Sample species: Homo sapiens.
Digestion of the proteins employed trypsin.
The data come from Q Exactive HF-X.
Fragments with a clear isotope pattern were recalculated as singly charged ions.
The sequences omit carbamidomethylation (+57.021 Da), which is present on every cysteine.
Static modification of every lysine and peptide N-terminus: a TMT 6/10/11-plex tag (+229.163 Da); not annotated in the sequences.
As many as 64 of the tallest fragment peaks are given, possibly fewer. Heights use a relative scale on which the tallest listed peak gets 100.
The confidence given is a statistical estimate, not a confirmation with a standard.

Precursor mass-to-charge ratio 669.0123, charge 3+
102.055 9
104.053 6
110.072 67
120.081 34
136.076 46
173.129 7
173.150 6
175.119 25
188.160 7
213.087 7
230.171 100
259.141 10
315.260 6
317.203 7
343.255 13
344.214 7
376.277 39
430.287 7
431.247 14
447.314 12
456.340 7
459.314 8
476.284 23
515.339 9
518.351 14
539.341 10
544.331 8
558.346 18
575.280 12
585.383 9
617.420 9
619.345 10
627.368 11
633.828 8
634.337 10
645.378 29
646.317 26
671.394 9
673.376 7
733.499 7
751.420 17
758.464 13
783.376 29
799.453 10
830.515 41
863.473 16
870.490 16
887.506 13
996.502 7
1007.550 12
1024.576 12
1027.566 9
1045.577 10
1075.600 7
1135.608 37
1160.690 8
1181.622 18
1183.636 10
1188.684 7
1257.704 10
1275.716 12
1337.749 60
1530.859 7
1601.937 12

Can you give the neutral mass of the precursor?
2004.015 Da, obtained as 3 × (m/z − 1.00728).

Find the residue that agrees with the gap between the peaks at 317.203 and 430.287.
Delta = 113.084; match: leucine or isoleucine (L/I) (residue mass 113.084).

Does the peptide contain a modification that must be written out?
Yes, it has oxidation on M12.

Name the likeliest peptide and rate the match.
SLQSLEASLHAM(+15.99)ESTR
Posterior probability: 99%
Also possible: none

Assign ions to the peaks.
102.06 -> imm(E) | 104.05 -> imm(M) | 110.07 -> imm(H) | 175.12 -> y(1) | 230.17 -> intact tag | 259.14 -> y(2)-NH3 | 317.20 -> b(1) | 430.29 -> b(2) | 558.35 -> b(3) | 575.28 -> y(5)-CH4SO | 627.37 -> b(4)-H2O | 645.38 -> b(4) | 646.32 -> y(6)-CH4SO | 758.46 -> b(5) | 783.38 -> y(7)-CH4SO | 887.51 -> b(6) | 1027.57 -> b(8)-H2O | 1045.58 -> b(8)

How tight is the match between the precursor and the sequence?
The m/z should be 669.0122 in theory, so the error is +0.1 ppm.